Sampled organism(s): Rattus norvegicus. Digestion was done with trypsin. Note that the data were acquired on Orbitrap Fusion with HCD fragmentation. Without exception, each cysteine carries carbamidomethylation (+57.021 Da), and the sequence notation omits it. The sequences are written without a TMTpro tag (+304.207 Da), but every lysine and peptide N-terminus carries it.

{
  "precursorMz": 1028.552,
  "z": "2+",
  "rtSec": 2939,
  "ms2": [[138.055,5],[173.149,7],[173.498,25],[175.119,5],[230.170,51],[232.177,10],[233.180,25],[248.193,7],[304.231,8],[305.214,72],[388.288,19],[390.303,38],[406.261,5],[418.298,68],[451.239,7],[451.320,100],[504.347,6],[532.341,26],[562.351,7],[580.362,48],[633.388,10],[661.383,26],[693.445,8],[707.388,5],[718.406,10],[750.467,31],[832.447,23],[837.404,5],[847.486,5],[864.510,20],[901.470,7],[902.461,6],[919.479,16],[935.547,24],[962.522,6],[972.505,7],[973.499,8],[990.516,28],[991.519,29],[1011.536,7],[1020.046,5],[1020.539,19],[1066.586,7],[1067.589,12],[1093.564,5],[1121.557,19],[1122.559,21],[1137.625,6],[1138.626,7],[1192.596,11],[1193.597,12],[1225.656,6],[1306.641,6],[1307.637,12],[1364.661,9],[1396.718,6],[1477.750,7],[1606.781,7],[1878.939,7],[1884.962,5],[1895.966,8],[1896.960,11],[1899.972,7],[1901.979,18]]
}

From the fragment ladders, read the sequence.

For the precursor at m/z 1028.552 in charge state 2+, the neutral mass is 2055.089 Da.

From a start of water plus a proton (19.018), the y ions read from the C-terminal end:
y1 451.320: +432.302 = K(+304.21)
y2 580.362: +129.042 = E
y3 693.445: +113.083 = L/I
y4 750.467: +57.022 = G
y5 864.510: +114.043 = N
y6 935.547: +71.037 = A
y7 1066.586: +131.039 = M
y8 1137.625: +71.039 = A
Step from the last y ion to MH+: 918.47 = a gap, not read here

b ladder from the N-terminus, baseline proton = 1.007:
b1 418.298: +417.291 = L/I with the terminal +304.21
b2 532.341: +114.043 = N
b3 661.383: +129.042 = E
b4 718.406: +57.023 = G
b5 832.447: +114.041 = N
b6 919.479: +87.032 = S
b7 990.516: +71.037 = A
b8 1121.557: +131.041 = M
b9 1192.596: +71.039 = A
b10 1306.641: +114.045 = N

Peptide: LNEGNSAMANGIEK | calculated mass: 2055.092 Da. Telling L from I takes more than these masses.

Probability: 0.99
Assigned peaks: y1 (451.32), y2 (580.36), y3 (693.45), y4 (750.47), y5 (864.51), y6 (935.55), y7 (1066.59), y8 (1137.63), b1 (418.30), b2 (532.34), b3 (661.38), b4 (718.41), b5 (832.45), b6 (919.48), b7 (990.52), b8 (1121.56), b9 (1192.60), b10 (1306.64), y2-H2O (562.35), y5-NH3 (847.49), b6-H2O (901.47), b6-NH3 (902.46), b7-H2O (972.51), b7-NH3 (973.50), a1 (390.30), a2 (504.35), a3 (633.39), a7 (962.52), a8 (1093.56), parent-NH3^2 (1020.05), tag ion (305.21), b7+i (991.52), b8+i (1122.56), y8+i (1138.63), b9+i (1193.60)